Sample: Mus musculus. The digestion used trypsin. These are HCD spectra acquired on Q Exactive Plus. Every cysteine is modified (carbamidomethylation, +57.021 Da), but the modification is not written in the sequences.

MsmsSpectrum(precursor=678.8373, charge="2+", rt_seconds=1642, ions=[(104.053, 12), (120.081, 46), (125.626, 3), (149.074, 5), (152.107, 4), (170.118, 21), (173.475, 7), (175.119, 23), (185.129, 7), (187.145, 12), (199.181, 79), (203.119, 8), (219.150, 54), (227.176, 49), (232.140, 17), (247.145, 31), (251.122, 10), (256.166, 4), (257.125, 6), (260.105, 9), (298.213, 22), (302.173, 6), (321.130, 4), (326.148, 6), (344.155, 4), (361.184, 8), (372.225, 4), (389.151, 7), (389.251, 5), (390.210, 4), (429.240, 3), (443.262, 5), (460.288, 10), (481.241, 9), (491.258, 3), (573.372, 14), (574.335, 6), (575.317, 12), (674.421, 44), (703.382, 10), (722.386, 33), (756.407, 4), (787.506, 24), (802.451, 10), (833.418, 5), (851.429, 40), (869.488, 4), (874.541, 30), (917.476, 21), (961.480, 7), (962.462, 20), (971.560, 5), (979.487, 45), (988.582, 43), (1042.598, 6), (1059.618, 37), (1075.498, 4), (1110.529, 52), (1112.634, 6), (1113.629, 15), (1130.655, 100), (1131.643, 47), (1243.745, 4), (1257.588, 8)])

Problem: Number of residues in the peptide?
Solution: Its length is 10 residues.

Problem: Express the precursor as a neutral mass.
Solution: The expression (m/z − 1.00728) × 2 evaluates to 1355.660 Da.

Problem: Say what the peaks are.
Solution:
175.119  y1+
232.140  y2+
361.184  y3+
575.317  y4+
722.386  y5+
851.429  y6+
979.487  y7+
1110.529  y8+
1257.588  y9+
247.145  b2+
344.155  y3-NH3+
833.418  y6-H2O+
961.480  y7-H2O+
962.462  y7-NH3+
481.241  y7-H2O++
219.150  a2+
389.151  internal MQE
104.053  Imm-M
120.081  Imm-F

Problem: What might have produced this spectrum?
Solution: VFMQEFK[hydroxyisobutyryl]EGR
Conf.: probable, 90%